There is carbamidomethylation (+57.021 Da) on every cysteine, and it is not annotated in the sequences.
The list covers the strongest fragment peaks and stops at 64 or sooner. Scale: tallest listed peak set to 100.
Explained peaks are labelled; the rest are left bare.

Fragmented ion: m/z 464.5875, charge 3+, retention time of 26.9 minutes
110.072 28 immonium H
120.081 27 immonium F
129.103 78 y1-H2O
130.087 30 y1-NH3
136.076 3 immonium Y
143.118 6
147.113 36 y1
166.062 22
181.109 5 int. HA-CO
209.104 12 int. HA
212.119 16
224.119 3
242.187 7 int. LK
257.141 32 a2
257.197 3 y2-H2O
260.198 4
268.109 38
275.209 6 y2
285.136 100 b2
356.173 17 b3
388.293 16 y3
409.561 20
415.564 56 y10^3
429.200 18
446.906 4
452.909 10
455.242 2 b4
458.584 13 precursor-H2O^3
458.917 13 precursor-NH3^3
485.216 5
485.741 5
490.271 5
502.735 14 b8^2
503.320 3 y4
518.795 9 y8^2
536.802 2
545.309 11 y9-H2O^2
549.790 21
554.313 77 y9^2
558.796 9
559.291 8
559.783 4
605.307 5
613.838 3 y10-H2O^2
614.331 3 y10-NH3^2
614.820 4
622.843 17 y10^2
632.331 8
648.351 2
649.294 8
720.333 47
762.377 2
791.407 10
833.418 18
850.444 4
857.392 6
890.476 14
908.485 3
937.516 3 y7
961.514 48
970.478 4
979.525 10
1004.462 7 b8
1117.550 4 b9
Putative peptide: FHAVYRDDLKK, 0.99
PTMs: none
Molecular formula: C64H98N18O17
Calculated monoisotopic mass: 1390.7357 Da
Error: +3.5 ppm
Protein's organism: Homo sapiens
Measured neutral mass: 1390.741 Da
Order not shown by the fragments: Y5-D7

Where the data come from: Source organism: Homo sapiens. The data were collected using HCD fragmentation.